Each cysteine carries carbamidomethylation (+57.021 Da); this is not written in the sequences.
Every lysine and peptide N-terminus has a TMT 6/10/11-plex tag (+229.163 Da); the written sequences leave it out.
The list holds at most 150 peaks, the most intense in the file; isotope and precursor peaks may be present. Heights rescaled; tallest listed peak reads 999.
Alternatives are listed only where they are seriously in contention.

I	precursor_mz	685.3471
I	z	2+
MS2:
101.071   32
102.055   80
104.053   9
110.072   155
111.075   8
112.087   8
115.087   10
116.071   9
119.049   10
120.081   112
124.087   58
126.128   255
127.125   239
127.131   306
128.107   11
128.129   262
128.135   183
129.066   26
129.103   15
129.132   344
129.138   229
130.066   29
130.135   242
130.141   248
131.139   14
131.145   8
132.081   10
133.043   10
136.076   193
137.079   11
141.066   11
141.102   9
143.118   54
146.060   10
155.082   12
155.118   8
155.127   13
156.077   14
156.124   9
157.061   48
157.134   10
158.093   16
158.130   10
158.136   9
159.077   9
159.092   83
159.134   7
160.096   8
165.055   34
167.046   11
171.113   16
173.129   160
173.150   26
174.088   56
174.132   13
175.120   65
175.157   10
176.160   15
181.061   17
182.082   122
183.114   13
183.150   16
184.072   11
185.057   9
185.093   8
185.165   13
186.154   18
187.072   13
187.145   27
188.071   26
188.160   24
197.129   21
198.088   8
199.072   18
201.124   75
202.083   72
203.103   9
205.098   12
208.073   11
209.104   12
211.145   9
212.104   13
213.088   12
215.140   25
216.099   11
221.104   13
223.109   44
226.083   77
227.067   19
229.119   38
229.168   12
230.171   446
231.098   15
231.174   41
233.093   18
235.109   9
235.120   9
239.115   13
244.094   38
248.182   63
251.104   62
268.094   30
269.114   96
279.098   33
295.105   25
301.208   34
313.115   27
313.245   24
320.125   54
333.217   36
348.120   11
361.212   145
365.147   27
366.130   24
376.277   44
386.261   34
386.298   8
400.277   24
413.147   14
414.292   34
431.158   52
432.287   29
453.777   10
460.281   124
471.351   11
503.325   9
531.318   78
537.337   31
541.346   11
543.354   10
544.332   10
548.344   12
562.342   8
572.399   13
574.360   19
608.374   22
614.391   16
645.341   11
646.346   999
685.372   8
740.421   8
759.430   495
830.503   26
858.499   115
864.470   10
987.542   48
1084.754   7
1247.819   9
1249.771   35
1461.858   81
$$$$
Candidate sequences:
* MVADLVENSY (very high, 99%)
Modifications: only the fixed ones | Formula: C57[13C]4H97N12[15N]O20S | Monoisotopic mass: 1368.6798 Da | Precursor error: -0.1 ppm | Explained intensity: 71% | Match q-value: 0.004 | Protein's organism: Homo sapiens | Measured neutral mass: 1368.680 Da | Specificity: one end was not made by the enzyme
Interpreted peaks: y1 (182.082), y2 (269.114), b1 (361.212), b2 (460.281), b3 (531.318), b4 (646.346), b5 (759.430), b6 (858.499), b7 (987.542), y2-H2O (251.104), y3-H2O (365.147), y3-NH3 (366.130), a1 (333.217), a2 (432.287), a3 (503.325), a6 (830.503), int VA-CO (143.118), int AD-CO (159.077), int VA (171.113), int NS-CO (174.088), int NS-H2O (184.072), int AD (187.072), int DL-CO (201.124), int NS (202.083), int EN-CO (216.099), int EN-H2O (226.083), int DL (229.119), int EN (244.094), imm. E (102.055), imm. M (104.053), imm. Y (136.076), whole tag (230.171), reporter ion (126.128), reporter ion (127.125), reporter ion (127.131), reporter ion (128.129), reporter ion (128.135), reporter ion (129.132), reporter ion (129.138), reporter ion (130.135), reporter ion (130.141), reporter ion (131.139), reporter ion (131.145), imm. Y isotope (137.079), whole tag isotope (231.174)

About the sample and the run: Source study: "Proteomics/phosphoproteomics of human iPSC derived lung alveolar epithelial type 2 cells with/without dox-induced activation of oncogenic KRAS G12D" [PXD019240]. The sample material stems from Homo sapiens. The sample: strain: iPSC line with NKX2-1 GFP and SFTPC tdTomato reporters; material: iPSC-derived alveolar epithelial type 2 cells; genotype: doxycycline-inducible KRAS G12D in AAVS1; extract: whole proteome; tmt mix: doxycycline vs vehicle. The digestion used trypsin. Run on Q Exactive HF-X. Fragments with a clear isotope pattern were recalculated as singly charged ions.